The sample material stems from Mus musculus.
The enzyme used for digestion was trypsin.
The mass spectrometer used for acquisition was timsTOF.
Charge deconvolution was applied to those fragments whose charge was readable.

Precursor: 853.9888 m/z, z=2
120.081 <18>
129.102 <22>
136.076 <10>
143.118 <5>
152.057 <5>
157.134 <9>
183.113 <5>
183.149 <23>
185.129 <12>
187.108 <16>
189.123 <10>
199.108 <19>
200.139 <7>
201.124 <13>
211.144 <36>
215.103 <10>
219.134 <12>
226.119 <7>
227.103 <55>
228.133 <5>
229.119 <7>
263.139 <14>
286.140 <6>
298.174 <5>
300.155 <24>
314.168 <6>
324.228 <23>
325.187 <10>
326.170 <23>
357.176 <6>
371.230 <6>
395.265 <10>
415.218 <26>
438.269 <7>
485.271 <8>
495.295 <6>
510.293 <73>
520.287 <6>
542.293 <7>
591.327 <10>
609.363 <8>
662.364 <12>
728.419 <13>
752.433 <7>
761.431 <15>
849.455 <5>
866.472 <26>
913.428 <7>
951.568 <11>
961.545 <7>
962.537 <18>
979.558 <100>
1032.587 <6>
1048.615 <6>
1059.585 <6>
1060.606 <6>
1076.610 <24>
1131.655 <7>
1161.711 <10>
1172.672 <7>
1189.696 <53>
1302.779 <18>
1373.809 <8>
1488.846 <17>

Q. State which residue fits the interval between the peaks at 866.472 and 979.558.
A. For a gap of 113.086, the match is leucine or isoleucine (L/I), with residue mass 113.084.

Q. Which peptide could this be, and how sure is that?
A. KEGGLGPLNIPLLADVT (very high)

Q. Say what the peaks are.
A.
b10: 979.558
int. PLLAD: 510.293
b12: 1189.696
b9: 866.472
int. LAD: 300.155
b11: 1076.610
int. IPL: 324.228
b10-NH3: 962.537
b13: 1302.779
b15: 1488.846
y7: 728.419
y2-H2O: 201.124
y2: 219.134
a10: 951.568
int. PLN: 325.187
int. PLLA: 395.265
b14: 1373.809
int. PLLADV: 609.363
b5: 485.271
b6: 542.293
b8: 752.433
b12-NH3: 1172.672
b10-H2O: 961.545
int. PLNI: 438.269
b11-NH3: 1059.585
int. EGGL: 357.176
int. ADV: 286.140
a11: 1048.615
b9-NH3: 849.455
int. GGL: 228.133

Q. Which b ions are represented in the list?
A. b5, b6, b8, b9, b10, b11, b12, b13, b14 and b15.

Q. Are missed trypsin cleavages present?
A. missed=1; after K1.

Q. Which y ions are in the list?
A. y2 and y7.

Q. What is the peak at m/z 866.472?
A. m/z 866.472: b9, the first 9 residues (KEGGLGPLN), charge 1+.